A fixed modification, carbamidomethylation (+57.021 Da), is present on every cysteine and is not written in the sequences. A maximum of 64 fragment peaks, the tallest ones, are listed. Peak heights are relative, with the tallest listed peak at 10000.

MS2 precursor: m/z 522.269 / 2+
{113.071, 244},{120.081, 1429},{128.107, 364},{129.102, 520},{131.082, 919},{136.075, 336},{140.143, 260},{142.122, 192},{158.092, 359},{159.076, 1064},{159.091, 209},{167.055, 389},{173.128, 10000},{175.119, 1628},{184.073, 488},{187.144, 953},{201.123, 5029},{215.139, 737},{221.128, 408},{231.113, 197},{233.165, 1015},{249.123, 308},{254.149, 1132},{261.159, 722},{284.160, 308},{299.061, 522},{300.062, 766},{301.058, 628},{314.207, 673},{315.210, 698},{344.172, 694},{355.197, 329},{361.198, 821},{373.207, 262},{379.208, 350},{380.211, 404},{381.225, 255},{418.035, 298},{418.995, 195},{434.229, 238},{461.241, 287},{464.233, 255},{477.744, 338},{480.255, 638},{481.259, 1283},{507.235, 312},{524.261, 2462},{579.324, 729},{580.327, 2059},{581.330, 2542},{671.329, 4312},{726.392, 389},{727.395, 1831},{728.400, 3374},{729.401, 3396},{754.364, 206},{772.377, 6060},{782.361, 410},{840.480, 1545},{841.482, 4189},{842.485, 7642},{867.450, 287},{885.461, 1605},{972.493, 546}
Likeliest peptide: ASLTFYWR
Confidence in the match: near certain
PTMs: none
Bonds covered: 7 of 7
Species: Phaffia rhodozyma
Termini: one end was not made by the enzyme
Order not fixed by the main ion series: none
Identified fragments:
mz,ion
120.081,Imm-F
131.082,a2
136.075,Imm-Y
158.092,y1-NH3
159.076,b2
159.091,Imm-W
175.119,y1
254.149,b3-H2O
344.172,y2-NH3
355.197,b4-H2O
361.198,y2
373.207,b4
434.229,y6-H2O++
477.744,y7-H2O++
507.235,y3-NH3
524.261,y3
671.329,y4
754.364,y5-H2O
772.377,y5
867.450,y6-H2O
885.461,y6
972.493,y7

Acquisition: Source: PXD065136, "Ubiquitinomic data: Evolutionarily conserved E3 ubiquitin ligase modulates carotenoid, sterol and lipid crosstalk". In terms of species, the sample is from Phaffia rhodozyma. Experimental condition: strain: CBS 6938; material: cells; time: 12 h culture; extract: K-ε-GG ubiquitin remnant peptide enrichment. Enzyme: trypsin. Acquisition: HCD on Q Exactive HF-X.